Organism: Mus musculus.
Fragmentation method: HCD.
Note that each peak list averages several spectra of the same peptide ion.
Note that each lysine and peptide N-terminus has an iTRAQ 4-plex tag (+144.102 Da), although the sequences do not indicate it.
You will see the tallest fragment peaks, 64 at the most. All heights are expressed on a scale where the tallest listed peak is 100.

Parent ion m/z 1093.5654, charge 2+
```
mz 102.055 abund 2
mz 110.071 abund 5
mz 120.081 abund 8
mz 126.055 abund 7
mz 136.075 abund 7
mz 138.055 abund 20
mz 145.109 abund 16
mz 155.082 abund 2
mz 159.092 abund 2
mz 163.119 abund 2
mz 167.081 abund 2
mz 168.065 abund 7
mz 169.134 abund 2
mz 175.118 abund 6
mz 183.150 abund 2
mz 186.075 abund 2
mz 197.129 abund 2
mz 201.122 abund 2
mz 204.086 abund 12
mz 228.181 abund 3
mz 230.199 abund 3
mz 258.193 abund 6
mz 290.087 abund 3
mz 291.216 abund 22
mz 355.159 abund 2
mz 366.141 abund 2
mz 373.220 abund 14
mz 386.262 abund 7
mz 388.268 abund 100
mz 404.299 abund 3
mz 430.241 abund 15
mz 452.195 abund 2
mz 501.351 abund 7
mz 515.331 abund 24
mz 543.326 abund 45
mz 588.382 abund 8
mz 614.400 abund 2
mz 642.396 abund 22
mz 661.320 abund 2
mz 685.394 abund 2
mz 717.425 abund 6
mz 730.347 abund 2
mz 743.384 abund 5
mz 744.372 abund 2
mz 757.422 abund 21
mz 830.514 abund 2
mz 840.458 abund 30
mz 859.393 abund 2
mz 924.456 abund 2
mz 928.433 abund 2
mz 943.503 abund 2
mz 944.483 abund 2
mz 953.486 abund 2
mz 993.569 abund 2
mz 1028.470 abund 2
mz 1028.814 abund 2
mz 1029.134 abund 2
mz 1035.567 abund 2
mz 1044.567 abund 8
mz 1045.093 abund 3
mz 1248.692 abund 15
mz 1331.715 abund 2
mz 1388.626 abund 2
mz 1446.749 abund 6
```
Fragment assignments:
388.268 y2
543.326 b4
840.458 b7-H3PO4
515.331 a4
291.216 y1
642.396 b5
757.422 b6
145.109 whole tag
1248.692 y10
430.241 b3
373.220 b2
588.382 y4
1044.567 parent-H3PO4 2+
136.075 imm(Y)
501.351 y3
1446.749 y12-H3PO4
717.425 y5
258.193 b1
230.199 a1
614.400 a5
1331.715 y11-H3PO4
102.055 imm(E)
661.320 int(PTGYIE)
830.514 y6
201.122 int(SL)
993.569 y7
Likeliest peptide: LDGLVDT[+79.9663]PTGYIESLPK
Estimated probability: 99%
PTMs: phosphorylation on T7
Calculated monoisotopic mass: 2185.1163 Da
Share of listed intensity explained: 75%
Bonds covered: 14 of 16
From protein: Nucleosome assembly protein 1-like 1 (Nap1l1, P28656)
Location: 56-72
Species: Mus musculus